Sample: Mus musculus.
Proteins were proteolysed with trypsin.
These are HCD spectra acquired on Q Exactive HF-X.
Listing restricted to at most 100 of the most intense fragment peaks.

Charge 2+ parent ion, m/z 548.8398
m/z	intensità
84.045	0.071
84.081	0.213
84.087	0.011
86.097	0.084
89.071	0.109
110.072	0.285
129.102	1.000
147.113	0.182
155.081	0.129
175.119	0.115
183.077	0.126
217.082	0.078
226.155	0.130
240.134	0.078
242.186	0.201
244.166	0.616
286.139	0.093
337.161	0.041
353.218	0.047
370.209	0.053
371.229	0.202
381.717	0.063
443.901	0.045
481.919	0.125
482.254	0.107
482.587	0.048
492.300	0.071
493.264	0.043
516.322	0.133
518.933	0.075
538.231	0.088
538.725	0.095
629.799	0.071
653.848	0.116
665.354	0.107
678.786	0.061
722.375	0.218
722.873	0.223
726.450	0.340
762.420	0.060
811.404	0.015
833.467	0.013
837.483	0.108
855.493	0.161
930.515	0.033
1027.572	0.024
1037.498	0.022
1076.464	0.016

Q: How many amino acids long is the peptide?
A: 10 residues long.

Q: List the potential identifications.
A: LKEPLPSGKK
P(correct): 99%
Close rivals: none

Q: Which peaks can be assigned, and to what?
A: imm E-H2O = 84.045 | imm K-NH3 = 84.081 | imm L/I = 86.097 | y1-H2O = 129.102 | y1 = 147.113 | b2 = 242.186 | b3-H2O = 353.218 | internal PSGK = 370.209 | b3 = 371.229 | y9 2+ = 492.300 | y7 = 726.450 | y8-H2O = 837.483 | y8 = 855.493

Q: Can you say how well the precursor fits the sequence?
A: m/z (calc) = 548.8399; error = -0.1 ppm.